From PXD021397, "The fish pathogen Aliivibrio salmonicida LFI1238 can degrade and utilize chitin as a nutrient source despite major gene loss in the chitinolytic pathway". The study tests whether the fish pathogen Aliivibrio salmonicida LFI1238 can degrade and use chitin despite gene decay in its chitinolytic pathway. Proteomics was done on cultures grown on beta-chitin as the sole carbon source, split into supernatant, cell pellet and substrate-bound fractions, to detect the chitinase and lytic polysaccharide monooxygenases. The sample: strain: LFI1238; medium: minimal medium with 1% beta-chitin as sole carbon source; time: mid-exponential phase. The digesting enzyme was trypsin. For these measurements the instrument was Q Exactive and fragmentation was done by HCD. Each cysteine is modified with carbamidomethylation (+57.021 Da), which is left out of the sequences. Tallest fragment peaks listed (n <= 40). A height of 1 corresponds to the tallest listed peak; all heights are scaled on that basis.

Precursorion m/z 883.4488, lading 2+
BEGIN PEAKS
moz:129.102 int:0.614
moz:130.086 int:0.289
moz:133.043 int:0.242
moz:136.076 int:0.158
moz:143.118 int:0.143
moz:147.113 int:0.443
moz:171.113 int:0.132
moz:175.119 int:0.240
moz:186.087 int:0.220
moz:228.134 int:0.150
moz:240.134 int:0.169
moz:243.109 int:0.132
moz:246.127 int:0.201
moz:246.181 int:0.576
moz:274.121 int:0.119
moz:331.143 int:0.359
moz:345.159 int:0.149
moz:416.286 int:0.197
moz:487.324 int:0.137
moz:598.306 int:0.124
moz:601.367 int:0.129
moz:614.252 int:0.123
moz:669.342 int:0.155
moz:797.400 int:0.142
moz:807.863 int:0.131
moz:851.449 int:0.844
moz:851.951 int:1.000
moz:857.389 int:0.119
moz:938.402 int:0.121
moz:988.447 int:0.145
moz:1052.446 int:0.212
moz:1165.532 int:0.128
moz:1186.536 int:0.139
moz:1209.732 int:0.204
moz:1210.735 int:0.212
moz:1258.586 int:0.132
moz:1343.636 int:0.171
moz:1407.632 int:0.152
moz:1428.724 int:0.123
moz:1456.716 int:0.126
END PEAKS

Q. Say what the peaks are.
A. y1 +K (147.11); y2 +V (246.18); y4 +GI (416.29); y5 +A (487.32); y6 +N (601.37); b8 (938.40); b9 +N (1052.45); b10 +I (1165.53); b13 +NAG (1407.63); y1-H2O (129.10); y1-NH3 (130.09); b6-CH4SO (614.25); b9-CH4SO (988.45); b13-CH4SO (1343.64); b14-CH4SO (1456.72); precursor-CH4SO++ (851.45); int. NAG (243.11); precursor-CH4SO++ isotope (851.95)

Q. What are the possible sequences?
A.
1) GM[Oxidation]DRSDLFNINAGIVK, high

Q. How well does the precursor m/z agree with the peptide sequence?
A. Error in ppm: +0.1 (calculated m/z 883.4487).

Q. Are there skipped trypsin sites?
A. 1 (after R4).

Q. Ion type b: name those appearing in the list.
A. b8, b9, b10 and b13.

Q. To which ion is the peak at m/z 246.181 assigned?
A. What appears at m/z 246.181 is y2, namely the last 2 residues (VK), charge 1+.